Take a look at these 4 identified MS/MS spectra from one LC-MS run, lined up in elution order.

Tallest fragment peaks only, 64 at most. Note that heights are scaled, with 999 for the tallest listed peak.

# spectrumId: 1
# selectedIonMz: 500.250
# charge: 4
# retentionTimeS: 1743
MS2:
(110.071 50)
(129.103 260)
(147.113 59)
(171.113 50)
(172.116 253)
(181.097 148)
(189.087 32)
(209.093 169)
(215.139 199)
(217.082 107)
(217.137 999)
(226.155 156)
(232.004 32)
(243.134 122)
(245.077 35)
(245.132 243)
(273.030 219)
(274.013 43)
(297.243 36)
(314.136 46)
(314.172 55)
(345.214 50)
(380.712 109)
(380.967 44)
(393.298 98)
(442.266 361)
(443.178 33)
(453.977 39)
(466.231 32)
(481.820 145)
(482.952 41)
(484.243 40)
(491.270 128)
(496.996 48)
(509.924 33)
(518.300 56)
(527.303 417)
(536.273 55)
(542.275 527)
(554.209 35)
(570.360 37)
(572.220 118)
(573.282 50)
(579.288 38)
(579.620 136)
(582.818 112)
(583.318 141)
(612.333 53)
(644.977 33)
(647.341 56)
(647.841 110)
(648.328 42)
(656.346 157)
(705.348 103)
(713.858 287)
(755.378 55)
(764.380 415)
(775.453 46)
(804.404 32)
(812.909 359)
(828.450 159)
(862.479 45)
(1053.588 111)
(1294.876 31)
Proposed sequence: MLEPTDEEPKEEKPPTK
Assignment confidence: 99%
PTMs: none
Source protein: X antigen family member 2 (XAGE2, Q96GT9)
Measured neutral mass: 1996.971 Da
Interpreted peaks:
* 147.11 = y1
* 345.21 = y3
* 442.27 = y4
* 570.36 = y5
* 828.45 = y7
* 1053.59 = y9
* 527.30 = y9(2+)
* 656.35 = y11(2+)
* 713.86 = y12(2+)
* 764.38 = y13(2+)
* 509.92 = y13(3+)
* 812.91 = y14(2+)
* 542.28 = y14(3+)
* 245.13 = b2
* 129.10 = y1-H2O
* 518.30 = y9-H2O(2+)
* 582.82 = y10-H2O(2+)
* 647.34 = y11-H2O(2+)
* 705.35 = y12-NH3(2+)
* 755.38 = y13-H2O(2+)
* 804.40 = y14-NH3(2+)
* 217.14 = a2
* 189.09 = internal TD-CO
* 215.14 = internal LE-CO
* 217.08 = internal TD
* 226.16 = internal PK
* 243.13 = internal LE
* 245.08 = internal DE
* 314.14 = internal PTD
* 443.18 = internal EPTD
* 484.24 = internal EEPK
* 572.22 = internal PTDEE
* 612.33 = internal PKEEK
* 583.32 = y10-H2O(2+) iso1

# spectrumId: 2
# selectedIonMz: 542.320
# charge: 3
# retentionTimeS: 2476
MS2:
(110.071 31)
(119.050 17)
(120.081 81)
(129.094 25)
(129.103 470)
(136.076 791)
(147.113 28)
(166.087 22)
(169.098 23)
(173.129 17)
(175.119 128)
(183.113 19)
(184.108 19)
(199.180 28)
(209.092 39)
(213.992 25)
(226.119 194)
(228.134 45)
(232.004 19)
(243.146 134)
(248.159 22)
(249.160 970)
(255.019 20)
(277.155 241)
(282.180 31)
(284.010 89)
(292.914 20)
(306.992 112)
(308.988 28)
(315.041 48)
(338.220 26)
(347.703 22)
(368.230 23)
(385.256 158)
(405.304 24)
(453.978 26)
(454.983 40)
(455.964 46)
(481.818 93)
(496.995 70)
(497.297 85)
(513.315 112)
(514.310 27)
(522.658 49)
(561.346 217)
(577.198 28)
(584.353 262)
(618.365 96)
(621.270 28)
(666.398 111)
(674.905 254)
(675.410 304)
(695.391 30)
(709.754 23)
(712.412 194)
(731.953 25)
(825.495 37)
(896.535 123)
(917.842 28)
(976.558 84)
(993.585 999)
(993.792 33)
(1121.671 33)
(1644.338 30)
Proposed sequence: YILNKPALQAQPLR
Assignment confidence: 90%
PTMs: none
Source protein: Histone-lysine N-methyltransferase EHMT1 (EHMT1, Q9H9B1)
Measured neutral mass: 1623.938 Da
Interpreted peaks:
* 175.12 = y1
* 385.26 = y3
* 513.32 = y4
* 584.35 = y5
* 712.41 = y6
* 825.50 = y7
* 896.54 = y8
* 993.59 = y9
* 497.30 = y9(2+)
* 1121.67 = y10
* 561.35 = y10(2+)
* 618.37 = y11(2+)
* 674.91 = y12(2+)
* 277.16 = b2
* 368.23 = y3-NH3
* 695.39 = y6-NH3
* 976.56 = y9-NH3
* 666.40 = y12-NH3(2+)
* 249.16 = a2
* 169.10 = internal PA
* 226.12 = internal QP
* 228.13 = internal LN
* 243.15 = internal NK
* 282.18 = internal PAL
* 136.08 = immonium Y
* 675.41 = y12(2+) iso1

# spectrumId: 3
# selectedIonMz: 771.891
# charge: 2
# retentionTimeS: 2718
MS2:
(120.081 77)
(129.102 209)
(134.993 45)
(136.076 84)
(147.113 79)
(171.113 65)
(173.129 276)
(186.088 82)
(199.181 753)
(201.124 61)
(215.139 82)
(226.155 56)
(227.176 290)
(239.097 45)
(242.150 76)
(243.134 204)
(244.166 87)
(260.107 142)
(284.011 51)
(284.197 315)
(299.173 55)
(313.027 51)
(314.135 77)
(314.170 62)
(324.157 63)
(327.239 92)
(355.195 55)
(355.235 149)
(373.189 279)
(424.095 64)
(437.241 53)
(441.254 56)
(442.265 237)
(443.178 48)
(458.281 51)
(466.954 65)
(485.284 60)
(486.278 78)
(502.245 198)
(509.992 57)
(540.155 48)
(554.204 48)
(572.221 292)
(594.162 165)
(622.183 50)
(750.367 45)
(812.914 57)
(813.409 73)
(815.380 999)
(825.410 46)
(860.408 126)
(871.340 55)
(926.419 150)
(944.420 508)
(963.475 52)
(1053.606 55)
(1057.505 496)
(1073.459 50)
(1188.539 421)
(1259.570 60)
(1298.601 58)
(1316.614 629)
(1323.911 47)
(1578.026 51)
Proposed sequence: LIGAMLEPTDEEPK
Assignment confidence: 99%
PTMs: none
Source protein: X antigen family member 2 (XAGE2, Q96GT9)
Measured neutral mass: 1541.767 Da
Interpreted peaks:
* 147.11 = y1
* 244.17 = y2
* 502.25 = y4
* 815.38 = y7
* 944.42 = y8
* 1057.51 = y9
* 1188.54 = y10
* 1316.61 = y12
* 227.18 = b2
* 284.20 = b3
* 355.24 = b4
* 486.28 = b5
* 129.10 = y1-H2O
* 226.16 = y2-H2O
* 355.20 = y3-H2O
* 926.42 = y8-H2O
* 1298.60 = y12-H2O
* 199.18 = a2
* 327.24 = a4
* 458.28 = a5
* 171.11 = internal IG
* 215.14 = internal LE-CO
* 242.15 = internal IGA
* 243.13 = internal LE
* 260.11 = internal GAM
* 314.14 = internal PTD
* 373.19 = internal IGAM
* 443.18 = internal EPTD
* 572.22 = internal PTDEE

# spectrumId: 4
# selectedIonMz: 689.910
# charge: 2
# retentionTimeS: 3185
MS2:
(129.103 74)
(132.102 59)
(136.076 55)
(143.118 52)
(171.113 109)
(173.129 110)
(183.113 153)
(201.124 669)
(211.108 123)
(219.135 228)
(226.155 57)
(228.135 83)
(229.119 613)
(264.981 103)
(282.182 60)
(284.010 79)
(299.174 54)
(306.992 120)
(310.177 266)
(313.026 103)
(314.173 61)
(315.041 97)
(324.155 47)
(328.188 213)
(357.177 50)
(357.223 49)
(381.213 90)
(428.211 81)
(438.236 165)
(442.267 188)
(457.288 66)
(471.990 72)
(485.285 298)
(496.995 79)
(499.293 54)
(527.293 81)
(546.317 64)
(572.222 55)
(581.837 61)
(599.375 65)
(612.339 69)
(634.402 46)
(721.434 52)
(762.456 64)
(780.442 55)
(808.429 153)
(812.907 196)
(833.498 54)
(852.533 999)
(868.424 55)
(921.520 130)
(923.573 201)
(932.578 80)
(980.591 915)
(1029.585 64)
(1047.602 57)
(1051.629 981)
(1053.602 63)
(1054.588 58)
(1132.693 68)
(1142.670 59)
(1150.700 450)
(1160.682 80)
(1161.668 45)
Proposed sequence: EVVAGAPRPGLLSL
Assignment confidence: 99%
PTMs: none
Source protein: Protein Wiz (WIZ, O95785)
Measured neutral mass: 1377.805 Da
Interpreted peaks:
* 132.10 = y1
* 219.14 = y2
* 599.38 = y6
* 852.53 = y8
* 923.57 = y9
* 980.59 = y10
* 1051.63 = y11
* 1150.70 = y12
* 229.12 = b2
* 328.19 = b3
* 780.44 = b8
* 1047.60 = b11
* 1160.68 = b12
* 1132.69 = y12-H2O
* 211.11 = b2-H2O
* 310.18 = b3-H2O
* 381.21 = b4-H2O
* 438.24 = b5-H2O
* 1029.59 = b11-H2O
* 1142.67 = b12-H2O
* 201.12 = a2
* 143.12 = internal VA-CO
* 171.11 = internal VA
* 228.14 = internal VAG
* 299.17 = internal VAGA
* 634.40 = internal PRPGLL

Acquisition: The biological source of the sample is Homo sapiens. Fragmentation was carried out by HCD.